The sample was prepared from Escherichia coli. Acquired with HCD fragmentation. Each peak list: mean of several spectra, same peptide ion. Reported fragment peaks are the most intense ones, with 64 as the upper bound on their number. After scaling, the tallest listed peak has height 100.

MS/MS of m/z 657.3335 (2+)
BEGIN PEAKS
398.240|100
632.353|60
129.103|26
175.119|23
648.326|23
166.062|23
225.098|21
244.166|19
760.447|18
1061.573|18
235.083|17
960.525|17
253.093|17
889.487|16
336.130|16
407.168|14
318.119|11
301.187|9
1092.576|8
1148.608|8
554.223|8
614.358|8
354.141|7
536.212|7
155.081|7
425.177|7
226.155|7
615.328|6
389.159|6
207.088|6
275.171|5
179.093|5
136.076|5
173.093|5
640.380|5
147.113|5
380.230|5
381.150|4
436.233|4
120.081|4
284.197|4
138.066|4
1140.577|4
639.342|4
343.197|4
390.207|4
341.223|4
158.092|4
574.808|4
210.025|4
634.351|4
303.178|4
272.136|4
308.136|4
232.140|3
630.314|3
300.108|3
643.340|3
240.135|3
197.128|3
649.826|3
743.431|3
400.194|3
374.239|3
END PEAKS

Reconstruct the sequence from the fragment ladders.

The precursor sits at m/z 657.3335 with charge 2+, so the neutral mass is 1312.652 Da.

y ladder, read from the C-terminal end, beginning with water plus a proton (19.018):
y1 175.119: +156.101 = R
y3 436.233: +261.114 = a gap that could be F + N
y5 632.353: +196.120 = a gap that could be P + V
y6 760.447: +128.094 = K
y7 889.487: +129.040 = E
y8 960.525: +71.038 = A
y9 1061.573: +101.048 = T
y10 1148.608: +87.035 = S
Step from the last y ion to MH+: 165.05 = H with the terminal +27.99

b series, read from the N-terminus, beginning at a proton (1.007):
b1 166.062: +165.055 = H with the terminal +27.99
b2 253.093: +87.031 = S
b3 354.141: +101.048 = T
b4 425.177: +71.036 = A
b5 554.223: +129.046 = E

These steps get as far as [Formyl]-HSTAEK(196.120 Da)(261.114 Da)R, leaving the gaps open.

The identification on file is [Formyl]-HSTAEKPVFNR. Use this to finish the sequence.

196.120: PV, 196.121 by calculation
261.114: FN, 261.111 by calculation
Total: 1312.652 Da calculated, 1312.652 Da from the precursor.

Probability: 99%
Peak assignments:
175.119  y1
436.233  y3
632.353  y5
760.447  y6
889.487  y7
960.525  y8
1061.573  y9
1148.608  y10
574.808  y10^2+
166.062  b1
253.093  b2
354.141  b3
425.177  b4
554.223  b5
158.092  y1-17
272.136  y2-17
615.328  y5-17
235.083  b2-18
336.130  b3-18
407.168  b4-18
536.212  b5-18
138.066  a1
225.098  a2
648.326  parent-18^2+
155.081  int TA-18
173.093  int TA
197.128  int PV
226.155  int KP
120.081  Imm-F